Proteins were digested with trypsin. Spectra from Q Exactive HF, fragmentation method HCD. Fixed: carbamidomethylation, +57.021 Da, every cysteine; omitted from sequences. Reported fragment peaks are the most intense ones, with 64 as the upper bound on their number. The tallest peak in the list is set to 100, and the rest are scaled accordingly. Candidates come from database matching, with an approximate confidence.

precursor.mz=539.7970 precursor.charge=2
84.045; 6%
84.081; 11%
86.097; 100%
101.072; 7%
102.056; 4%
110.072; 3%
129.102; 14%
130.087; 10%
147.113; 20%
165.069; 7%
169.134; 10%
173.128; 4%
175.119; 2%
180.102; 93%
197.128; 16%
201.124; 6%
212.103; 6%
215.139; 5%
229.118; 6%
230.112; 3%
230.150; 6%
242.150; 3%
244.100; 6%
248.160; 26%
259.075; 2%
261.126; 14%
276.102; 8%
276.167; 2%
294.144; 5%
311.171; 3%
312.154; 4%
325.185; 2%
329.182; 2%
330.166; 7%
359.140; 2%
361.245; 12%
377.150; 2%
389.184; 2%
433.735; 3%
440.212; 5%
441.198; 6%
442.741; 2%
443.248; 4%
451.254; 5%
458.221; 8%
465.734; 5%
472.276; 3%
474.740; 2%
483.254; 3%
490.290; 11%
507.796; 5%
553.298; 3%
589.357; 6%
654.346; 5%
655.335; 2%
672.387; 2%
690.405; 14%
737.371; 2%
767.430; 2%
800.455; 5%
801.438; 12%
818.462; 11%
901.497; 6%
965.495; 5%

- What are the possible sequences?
    IM(ox)QTVEITK, near certain, 99%

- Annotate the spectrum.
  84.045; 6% [immonium E-H2O]
84.081; 11% [immonium K-NH3]
86.097; 100% [immonium L/I]
101.072; 7% [immonium Q]
102.056; 4% [immonium E]
110.072; 3% [?]
129.102; 14% [y1-H2O]
130.087; 10% [y1-NH3]
147.113; 20% [y1]
165.069; 7% [?]
169.134; 10% [?]
173.128; 4% [internal TV-CO]
175.119; 2% [?]
180.102; 93% [?]
197.128; 16% [b2-CH4SO]
201.124; 6% [internal TV]
212.103; 6% [internal QT-H2O]
215.139; 5% [internal IT]
229.118; 6% [internal VE]
230.112; 3% [internal QT]
230.150; 6% [y2-H2O]
242.150; 3% [?]
244.100; 6% [?]
248.160; 26% [y2]
259.075; 2% [?]
261.126; 14% [b2]
276.102; 8% [internal M(ox)Q]
276.167; 2% [?]
294.144; 5% [?]
311.171; 3% [internal QTV-H2O]
312.154; 4% [internal TVE-H2O]
325.185; 2% [b3-CH4SO]
329.182; 2% [internal QTV]
330.166; 7% [internal TVE]
359.140; 2% [internal M(ox)QT-H2O]
361.245; 12% [y3]
377.150; 2% [internal M(ox)QT]
389.184; 2% [b3]
433.735; 3% [?]
440.212; 5% [?]
441.198; 6% [?]
442.741; 2% [?]
443.248; 4% [internal TVEI]
451.254; 5% [y8-CH4SO 2+]
458.221; 8% [?]
465.734; 5% [?]
472.276; 3% [y4-H2O]
474.740; 2% [y8-NH3 2+]
483.254; 3% [y8 2+]
490.290; 11% [y4]
507.796; 5% [parent-CH4SO 2+]
553.298; 3% [?]
589.357; 6% [y5]
654.346; 5% [b6-CH4SO]
655.335; 2% [?]
672.387; 2% [y6-H2O]
690.405; 14% [y6]
737.371; 2% [?]
767.430; 2% [b7-CH4SO]
800.455; 5% [y7-H2O]
801.438; 12% [y7-NH3]
818.462; 11% [y7]
901.497; 6% [y8-CH4SO]
965.495; 5% [y8]

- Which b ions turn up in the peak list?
  b2 and b3.

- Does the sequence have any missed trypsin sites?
  No.

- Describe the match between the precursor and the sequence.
  Expected m/z 539.7943; deviation +5.0 ppm.

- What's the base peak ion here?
  The ion immonium L/I gives the peak at m/z 86.097; it corresponds to the immonium ion of leucine or isoleucine.